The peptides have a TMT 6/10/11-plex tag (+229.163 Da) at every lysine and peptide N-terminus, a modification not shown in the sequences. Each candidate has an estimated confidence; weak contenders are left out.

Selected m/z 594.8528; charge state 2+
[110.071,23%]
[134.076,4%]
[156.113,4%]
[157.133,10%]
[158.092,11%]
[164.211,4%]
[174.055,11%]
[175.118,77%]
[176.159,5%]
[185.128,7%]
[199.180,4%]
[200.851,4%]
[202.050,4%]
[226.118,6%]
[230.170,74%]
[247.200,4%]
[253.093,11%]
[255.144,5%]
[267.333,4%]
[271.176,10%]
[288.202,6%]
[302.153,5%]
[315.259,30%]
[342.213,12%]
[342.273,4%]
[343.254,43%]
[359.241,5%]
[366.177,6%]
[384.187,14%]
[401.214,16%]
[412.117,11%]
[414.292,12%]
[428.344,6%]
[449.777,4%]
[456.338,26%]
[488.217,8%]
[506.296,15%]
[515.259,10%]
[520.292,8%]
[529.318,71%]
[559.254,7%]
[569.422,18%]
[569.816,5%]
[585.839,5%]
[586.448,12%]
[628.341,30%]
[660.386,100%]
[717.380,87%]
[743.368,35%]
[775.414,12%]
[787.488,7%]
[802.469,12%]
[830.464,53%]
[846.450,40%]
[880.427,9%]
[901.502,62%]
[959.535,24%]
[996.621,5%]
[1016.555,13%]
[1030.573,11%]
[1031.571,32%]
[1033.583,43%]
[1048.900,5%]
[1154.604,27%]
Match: LADMGIAIR
Assignment confidence: 99%
Molecular formula: C49[13C]4H94N13[15N]O14S
Precursor error: +0.9 ppm
Explained intensity: 59%
Bond coverage: 7 of 8
Source protein: RNA-splicing ligase RtcB homolog (RTCB, A0A8C0RZD5)
Neutral mass: 1187.691 Da
Stretches of unproven order: M4-G5
Fragment ions: 660.386 y6 | 717.380 b5 | 175.118 y1 | 230.170 whole tag | 529.318 b3 | 901.502 b7 | 830.464 b6 | 343.254 b1 | 846.450 y8 | 315.259 a1 | 414.292 b2 | 342.213 y3-NH3 | 802.469 a6 | 775.414 y7 | 158.092 y1-NH3 | 157.133 IA-CO internal | 271.176 y2-NH3 | 185.128 IA internal | 288.202 y2 | 302.153 MGI internal | 359.241 y3

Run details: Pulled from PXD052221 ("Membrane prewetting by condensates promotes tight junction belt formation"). Source species: Canis lupus familiaris. Conditions of this sample: strain: MDCK-II. The enzyme used for digestion was trypsin. Spectra were acquired on Orbitrap Fusion Lumos.